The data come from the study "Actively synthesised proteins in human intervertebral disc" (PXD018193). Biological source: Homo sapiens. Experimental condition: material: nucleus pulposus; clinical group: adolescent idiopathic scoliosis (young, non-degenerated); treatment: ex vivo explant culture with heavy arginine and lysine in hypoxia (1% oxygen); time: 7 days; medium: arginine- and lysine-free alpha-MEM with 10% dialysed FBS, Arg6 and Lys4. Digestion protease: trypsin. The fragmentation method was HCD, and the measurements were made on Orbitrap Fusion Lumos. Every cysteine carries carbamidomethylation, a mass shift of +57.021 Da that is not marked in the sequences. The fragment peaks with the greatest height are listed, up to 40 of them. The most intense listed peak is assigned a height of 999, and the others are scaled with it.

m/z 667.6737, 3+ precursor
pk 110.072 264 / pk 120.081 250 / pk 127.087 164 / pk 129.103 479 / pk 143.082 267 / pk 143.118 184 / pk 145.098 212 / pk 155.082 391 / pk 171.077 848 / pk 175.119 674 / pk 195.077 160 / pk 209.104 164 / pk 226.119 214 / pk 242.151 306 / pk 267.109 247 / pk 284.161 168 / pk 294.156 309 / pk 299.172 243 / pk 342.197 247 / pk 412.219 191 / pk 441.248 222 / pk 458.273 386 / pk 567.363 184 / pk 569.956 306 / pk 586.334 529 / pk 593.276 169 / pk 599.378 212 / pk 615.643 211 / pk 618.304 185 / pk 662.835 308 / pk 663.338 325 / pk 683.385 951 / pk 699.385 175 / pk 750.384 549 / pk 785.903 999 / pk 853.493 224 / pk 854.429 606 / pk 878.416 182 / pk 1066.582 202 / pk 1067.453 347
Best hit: (+43.01)-LHHACQGAPVLRPSVCR [0.25]
Matched peaks: imm(H) (110.07) | a_1 (129.10) | y_1 (175.12) | int GAP (226.12) | int PSV (284.16) | b_2 (294.16) | y_15^3 (569.96) | y_16^3 (615.64) | y_5 (618.30) | y_13^2 (750.38) | y_14^2 (785.90) | y_15^2 (854.43) | y_9-NH3 (1066.58)